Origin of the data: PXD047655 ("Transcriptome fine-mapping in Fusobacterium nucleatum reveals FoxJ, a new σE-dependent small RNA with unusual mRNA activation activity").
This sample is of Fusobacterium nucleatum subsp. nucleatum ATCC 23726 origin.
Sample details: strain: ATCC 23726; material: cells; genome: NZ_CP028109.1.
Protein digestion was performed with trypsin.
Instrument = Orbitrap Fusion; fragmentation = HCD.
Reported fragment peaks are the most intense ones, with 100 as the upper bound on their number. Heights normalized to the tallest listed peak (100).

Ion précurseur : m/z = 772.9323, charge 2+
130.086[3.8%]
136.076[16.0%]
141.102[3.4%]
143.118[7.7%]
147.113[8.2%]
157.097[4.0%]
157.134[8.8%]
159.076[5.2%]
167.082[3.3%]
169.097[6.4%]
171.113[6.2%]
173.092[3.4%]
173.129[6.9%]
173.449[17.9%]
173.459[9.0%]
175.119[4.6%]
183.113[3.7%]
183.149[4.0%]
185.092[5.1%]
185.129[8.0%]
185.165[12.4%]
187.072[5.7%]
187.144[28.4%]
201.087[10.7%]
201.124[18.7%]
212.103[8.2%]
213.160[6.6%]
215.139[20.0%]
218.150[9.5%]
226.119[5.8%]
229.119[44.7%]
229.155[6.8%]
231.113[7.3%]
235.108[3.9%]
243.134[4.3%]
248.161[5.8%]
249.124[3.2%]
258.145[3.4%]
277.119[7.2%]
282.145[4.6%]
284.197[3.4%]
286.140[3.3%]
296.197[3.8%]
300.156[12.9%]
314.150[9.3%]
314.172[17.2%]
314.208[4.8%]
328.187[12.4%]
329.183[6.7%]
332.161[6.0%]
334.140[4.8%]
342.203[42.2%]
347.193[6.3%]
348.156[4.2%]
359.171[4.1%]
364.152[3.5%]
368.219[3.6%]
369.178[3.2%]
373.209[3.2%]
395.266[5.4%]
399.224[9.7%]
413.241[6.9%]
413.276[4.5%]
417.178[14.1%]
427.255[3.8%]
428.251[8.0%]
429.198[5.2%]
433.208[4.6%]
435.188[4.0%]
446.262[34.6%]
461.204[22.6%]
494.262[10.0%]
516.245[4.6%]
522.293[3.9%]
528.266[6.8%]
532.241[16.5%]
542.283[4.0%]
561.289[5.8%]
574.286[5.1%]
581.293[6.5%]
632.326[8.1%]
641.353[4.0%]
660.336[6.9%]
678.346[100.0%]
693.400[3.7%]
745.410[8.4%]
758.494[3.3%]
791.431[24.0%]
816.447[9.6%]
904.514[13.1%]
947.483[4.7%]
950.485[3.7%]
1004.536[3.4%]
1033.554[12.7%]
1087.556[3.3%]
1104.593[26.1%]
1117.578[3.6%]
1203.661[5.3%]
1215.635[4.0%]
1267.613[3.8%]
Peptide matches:
1. IDLVAELLPSFEAK (confidence 0.99)
PTMs: none
Chemical formula: C72H117N15O22
Calculated monoisotopic mass: 1543.8498 Da
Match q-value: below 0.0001
From protein: Putative cysteine--tRNA ligase (HMPREF0397_0698, D5RBW3)
Species: Fusobacterium nucleatum
Interpreted peaks: y1-NH3 at 130.086, y1 at 147.113, a2 at 201.124, y2 at 218.150, b2 at 229.119, internal VAE-H2O at 282.145, internal LVA at 284.197, internal VAE at 300.156, internal PSF-H2O at 314.150, internal AEL at 314.172, a3 at 314.208, internal DLV at 328.187, y3-H2O at 329.183, internal PSF at 332.161, b3 at 342.203, y3 at 347.193, internal FEA at 348.156, internal SFE at 364.152, internal DLVA at 399.224, internal LVAE at 413.241, internal AELL at 427.255, internal SFEA at 435.188, internal PSFE at 461.204, y4 at 494.262, internal PSFEA at 532.241, y5 at 581.293, b6 at 641.353, y6-H2O at 660.336, y6 at 678.346, y7 at 791.431, y8 at 904.514, y9 at 1033.554, y10 at 1104.593, y11 at 1203.661